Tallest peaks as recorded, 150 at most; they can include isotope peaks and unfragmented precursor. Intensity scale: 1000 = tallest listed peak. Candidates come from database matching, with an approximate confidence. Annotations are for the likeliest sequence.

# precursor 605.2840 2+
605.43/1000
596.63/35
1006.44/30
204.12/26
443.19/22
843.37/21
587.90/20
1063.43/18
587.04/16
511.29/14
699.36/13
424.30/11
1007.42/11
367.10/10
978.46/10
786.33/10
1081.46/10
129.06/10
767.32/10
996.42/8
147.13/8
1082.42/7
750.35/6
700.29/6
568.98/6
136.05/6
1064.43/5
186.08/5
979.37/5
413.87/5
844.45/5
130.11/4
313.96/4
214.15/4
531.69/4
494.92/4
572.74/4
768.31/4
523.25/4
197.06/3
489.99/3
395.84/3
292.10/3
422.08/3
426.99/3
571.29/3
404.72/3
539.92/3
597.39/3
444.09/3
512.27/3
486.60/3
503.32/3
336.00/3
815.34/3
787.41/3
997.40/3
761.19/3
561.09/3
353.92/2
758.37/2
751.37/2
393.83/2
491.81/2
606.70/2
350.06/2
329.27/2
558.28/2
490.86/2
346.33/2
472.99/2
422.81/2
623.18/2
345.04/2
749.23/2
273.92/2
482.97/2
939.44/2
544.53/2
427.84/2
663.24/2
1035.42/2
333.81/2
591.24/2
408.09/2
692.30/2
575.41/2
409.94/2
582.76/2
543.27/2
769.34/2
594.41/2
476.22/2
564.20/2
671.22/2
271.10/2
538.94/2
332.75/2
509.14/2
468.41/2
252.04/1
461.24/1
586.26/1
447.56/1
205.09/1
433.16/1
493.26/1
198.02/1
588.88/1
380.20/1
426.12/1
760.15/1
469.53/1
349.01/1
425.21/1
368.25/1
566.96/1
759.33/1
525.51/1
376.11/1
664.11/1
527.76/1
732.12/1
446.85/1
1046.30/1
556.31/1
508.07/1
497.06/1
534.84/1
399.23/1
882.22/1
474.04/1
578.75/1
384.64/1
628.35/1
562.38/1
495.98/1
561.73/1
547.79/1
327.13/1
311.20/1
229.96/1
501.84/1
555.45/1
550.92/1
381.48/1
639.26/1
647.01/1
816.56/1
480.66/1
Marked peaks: p-18^2 at 596.63 | b10 at 1006.44 | y2 at 204.12 | b5 at 443.19 | b9 at 843.37 | b11 at 1063.43 | y5 at 511.29 | b7 at 699.36 | y4 at 424.30 | b10+i at 1007.42 | y3 at 367.10 | b8 at 786.33 | y1-18 at 129.06 | y7 at 767.32 | y10 at 996.42 | y1 at 147.13 | y7-17 at 750.35 | b7+i at 700.29 | Imm-Y at 136.05 | b11+i at 1064.43 | b9+i at 844.45 | b2 at 214.15 | b2-17 at 197.06 | b6 at 571.29 | b5+i at 444.09 | y5+i at 512.27 | a9 at 815.34 | b8+i at 787.41 | y10+i at 997.40 | y7-17+i at 751.37 | y9 at 939.44 | b3 at 271.10 | y5-18 at 493.26 | b5-17 at 426.12 | y3+i at 368.25 | y6 at 639.26
Proposed sequence: GRGGDQQSGYGK
Estimated probability: 99%
Modified residues: none
Precursor mass error: +0.0 ppm
Share of listed intensity explained: 20%
Cleavages seen: 9 of 11
Source protein: Isoform 3 of Heterogeneous nuclear ribonucleoprotein D0 (HNRNPD, Q14103-3)
Location: 281-292
Protein's organism: Homo sapiens
Observed mass: 1208.553 Da
Stretches of unproven order: G1-R2, G4-D5

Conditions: Species: Homo sapiens. Protease: trypsin. Spectra from Orbitrap Fusion Lumos, fragmentation method HCD. Fragment m/z values are accurate only to about 0.5.